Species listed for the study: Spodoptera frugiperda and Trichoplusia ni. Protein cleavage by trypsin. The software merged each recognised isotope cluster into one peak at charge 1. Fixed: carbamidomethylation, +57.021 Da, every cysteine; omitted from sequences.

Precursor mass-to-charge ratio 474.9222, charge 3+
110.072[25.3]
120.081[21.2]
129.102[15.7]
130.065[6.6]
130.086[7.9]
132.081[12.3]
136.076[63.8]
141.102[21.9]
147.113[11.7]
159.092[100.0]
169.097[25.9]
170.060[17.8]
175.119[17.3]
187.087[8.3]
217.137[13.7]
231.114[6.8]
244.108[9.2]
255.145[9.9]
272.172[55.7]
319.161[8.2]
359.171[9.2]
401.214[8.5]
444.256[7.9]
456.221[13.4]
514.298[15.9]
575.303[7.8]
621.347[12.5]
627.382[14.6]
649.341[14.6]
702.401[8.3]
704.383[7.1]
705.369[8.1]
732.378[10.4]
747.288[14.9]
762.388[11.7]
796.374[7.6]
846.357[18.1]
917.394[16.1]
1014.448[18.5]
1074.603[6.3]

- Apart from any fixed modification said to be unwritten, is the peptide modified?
  Yes (oxidation on M9).

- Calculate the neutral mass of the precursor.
  1421.745 Da, i.e. (m/z − 1.00728) × 3.

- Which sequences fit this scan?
  GAGVHGGLM(ox)LLEPR (high)

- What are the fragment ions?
  110.072	imm H
175.119	y1+
231.114	b6-H2O++
255.145	y2-NH3+
272.172	y2+
401.214	y3+
444.256	y7++
514.298	y4+
621.347	a8+
627.382	y5+
649.341	b8+
732.378	b9-CH4SO+
796.374	b9+
1074.603	y10-CH4SO+

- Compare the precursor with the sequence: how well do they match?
  The computed m/z is 474.9222; the error is therefore -0.1 ppm.

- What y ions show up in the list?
  y1, y2, y3, y4, y5 and y7.

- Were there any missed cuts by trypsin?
  No.